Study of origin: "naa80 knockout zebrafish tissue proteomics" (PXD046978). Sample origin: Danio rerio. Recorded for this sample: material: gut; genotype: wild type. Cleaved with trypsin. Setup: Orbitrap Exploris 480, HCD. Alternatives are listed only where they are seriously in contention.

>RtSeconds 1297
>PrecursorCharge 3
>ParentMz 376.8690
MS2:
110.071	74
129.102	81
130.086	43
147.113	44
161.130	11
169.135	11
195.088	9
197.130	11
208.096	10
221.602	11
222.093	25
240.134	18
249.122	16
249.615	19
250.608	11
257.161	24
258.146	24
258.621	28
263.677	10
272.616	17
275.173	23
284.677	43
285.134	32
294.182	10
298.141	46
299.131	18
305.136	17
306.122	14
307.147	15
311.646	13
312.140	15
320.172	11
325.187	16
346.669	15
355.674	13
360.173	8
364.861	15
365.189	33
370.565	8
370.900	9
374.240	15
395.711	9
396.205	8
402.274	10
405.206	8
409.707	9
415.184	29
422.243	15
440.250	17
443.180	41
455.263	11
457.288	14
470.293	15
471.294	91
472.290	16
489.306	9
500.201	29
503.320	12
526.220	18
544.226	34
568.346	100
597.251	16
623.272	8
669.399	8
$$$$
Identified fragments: y1 +K 147.113; y2 +Q 275.173; y3 +V 374.240; y4 +P 471.294; y5 +P 568.346; y5(2+) 284.677; y6 +T 669.399; y1-H2O 129.102; y1-NH3 130.086; y2-H2O 257.161; y2-NH3 258.146; b3-H2O 305.136; b3-NH3 306.122; b4-NH3 443.180; b4-H2O(2+) 221.602; b4-NH3(2+) 222.093; b5-NH3 544.226; b5-NH3(2+) 272.616; internal PV-CO 169.135; internal GH 195.088; internal PV 197.130; internal PPV 294.182; internal PVQ 325.187; internal PPVQ 422.243; imm. H 110.071
Proposed peptide: QGHHTPPVQK (confidence 0.99)
PTMs: none; Formula: C49H77N17O14; Monoisotopic mass: 1127.5836 Da; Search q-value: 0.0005; From protein: Cytochrome c oxidase subunit 3 (mt-co3, Q9MIY4); Peptide ends: one end was not made by the enzyme; Order not shown by the fragments: Q1-H4